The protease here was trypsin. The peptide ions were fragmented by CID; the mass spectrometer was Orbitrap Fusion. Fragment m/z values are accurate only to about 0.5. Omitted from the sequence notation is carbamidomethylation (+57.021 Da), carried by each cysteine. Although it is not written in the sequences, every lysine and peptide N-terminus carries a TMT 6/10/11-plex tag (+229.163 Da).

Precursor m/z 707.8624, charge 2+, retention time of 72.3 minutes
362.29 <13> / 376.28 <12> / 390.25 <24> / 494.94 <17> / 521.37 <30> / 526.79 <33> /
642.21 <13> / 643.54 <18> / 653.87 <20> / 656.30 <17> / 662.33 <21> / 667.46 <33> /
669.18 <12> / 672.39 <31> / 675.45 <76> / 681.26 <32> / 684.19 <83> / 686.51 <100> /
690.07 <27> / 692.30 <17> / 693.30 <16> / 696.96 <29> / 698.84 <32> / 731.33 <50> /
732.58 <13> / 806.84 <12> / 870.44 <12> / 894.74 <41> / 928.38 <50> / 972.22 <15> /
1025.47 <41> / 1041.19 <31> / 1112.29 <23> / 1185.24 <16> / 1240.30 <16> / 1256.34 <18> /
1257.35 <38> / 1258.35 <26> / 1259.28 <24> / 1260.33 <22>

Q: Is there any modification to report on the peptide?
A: No modifications to list.

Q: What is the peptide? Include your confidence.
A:
* CMYPFIAQR | 0.99

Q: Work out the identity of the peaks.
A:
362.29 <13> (a1) / 376.28 <12> (?) / 390.25 <24> (b1) / 494.94 <17> (?) / 521.37 <30> (b2) / 526.79 <33> (?) /
642.21 <13> (?) / 643.54 <18> (?) / 653.87 <20> (?) / 656.30 <17> (a3) / 662.33 <21> (?) / 667.46 <33> (?) /
669.18 <12> (?) / 672.39 <31> (?) / 675.45 <76> (?) / 681.26 <32> (?) / 684.19 <83> (b3) / 686.51 <100> (?) /
690.07 <27> (?) / 692.30 <17> (?) / 693.30 <16> (?) / 696.96 <29> (?) / 698.84 <32> (p-H2O++) / 731.33 <50> (y6) /
732.58 <13> (?) / 806.84 <12> (?) / 870.44 <12> (?) / 894.74 <41> (y7) / 928.38 <50> (b5) / 972.22 <15> (?) /
1025.47 <41> (y8) / 1041.19 <31> (?) / 1112.29 <23> (b7) / 1185.24 <16> (?) / 1240.30 <16> (?) / 1256.34 <18> (?) /
1257.35 <38> (?) / 1258.35 <26> (?) / 1259.28 <24> (?) / 1260.33 <22> (?)

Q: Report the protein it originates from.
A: Retinol dehydrogenase 10 (RDH10, Q8IZV5), residues 320 to 328.

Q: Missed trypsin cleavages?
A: No, none.

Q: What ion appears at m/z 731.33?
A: m/z 731.33 represents y6, namely the last 6 residues (PFIAQR), charge 1+.

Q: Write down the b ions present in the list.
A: b1, b2, b3, b5 and b7.